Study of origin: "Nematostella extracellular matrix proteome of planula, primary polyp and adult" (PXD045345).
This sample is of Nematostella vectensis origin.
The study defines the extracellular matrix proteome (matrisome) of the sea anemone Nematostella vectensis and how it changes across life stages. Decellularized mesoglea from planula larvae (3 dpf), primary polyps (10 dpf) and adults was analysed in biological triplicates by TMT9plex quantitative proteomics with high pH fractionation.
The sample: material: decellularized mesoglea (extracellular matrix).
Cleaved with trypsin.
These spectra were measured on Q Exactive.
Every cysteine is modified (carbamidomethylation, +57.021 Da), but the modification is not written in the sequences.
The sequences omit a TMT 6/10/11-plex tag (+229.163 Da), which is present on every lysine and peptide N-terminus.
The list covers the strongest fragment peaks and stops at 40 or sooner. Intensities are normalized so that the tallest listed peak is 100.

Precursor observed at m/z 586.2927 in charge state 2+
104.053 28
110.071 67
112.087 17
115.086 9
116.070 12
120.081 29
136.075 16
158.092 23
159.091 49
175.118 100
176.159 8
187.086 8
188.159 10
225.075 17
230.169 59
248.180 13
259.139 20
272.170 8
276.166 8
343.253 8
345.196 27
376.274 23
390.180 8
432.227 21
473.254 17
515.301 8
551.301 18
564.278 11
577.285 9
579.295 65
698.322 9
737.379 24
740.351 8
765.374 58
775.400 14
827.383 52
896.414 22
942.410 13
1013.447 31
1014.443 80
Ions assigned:
y1 +R 175.118
y2 +T 276.166
y5 +FWM 740.351
y6 +S 827.383
b1 +D 345.196
b2 +S 432.227
b3 +F 579.295
b4 +W 765.374
b5 +M 896.414
y1-NH3 158.092
y2-NH3 259.139
y3-NH3 390.180
a3 551.301
a4 737.379
precursor-H2O^2 577.285
imm(M) 104.053
imm(R-NH3) 112.087
imm(F) 120.081
imm(W) 159.091
whole tag 230.169
Candidate peptides:
1) DSFWMTR - 0.99
Elemental formula: C50[13C]4H79N12[15N]O14S | Intensity explained: 63% | Backbone bonds with an ion: 6 of 6 | From protein: Uncharacterized protein (NEMVEDRAFT_v1g186733, A7S7W1) | Position in protein: 369-375 | Taxon: Nematostella vectensis | Observed mass: 1170.571 Da | Order not fixed by the main ion series: none